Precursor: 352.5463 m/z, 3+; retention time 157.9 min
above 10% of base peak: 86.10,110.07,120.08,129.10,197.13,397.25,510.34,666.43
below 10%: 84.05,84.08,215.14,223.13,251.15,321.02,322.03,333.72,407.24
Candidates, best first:
1. ELFGVLHLK (90%)
Chemical formula: C51H82N12O12
Mass error: -0.4 ppm
Measured neutral mass: 1054.617 Da
Residues the ladder does not order: E1-F3, G4-V5, H7-K9
Interpreted peaks:
immonium E-H2O: 84.05
immonium K-NH3: 84.08
immonium L/I: 86.10
immonium H: 110.07
immonium F: 120.08
y(1)-H2O+: 129.10
a(2)+: 215.14
internal LH: 251.15
y(6)++: 333.72
y(3)+: 397.25
internal GVLH: 407.24
y(4)+: 510.34
y(6)+: 666.43

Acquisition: organism=Pseudomonas putida KT2440. Sample conditions: strain: PaW85 (KT2440 isogenic); material: whole cells; genotype: rluA deletion; medium: M9 glucose + casamino acids; time: mid-log phase. Digestion protease: trypsin. Source instrument: LTQ Orbitrap XL.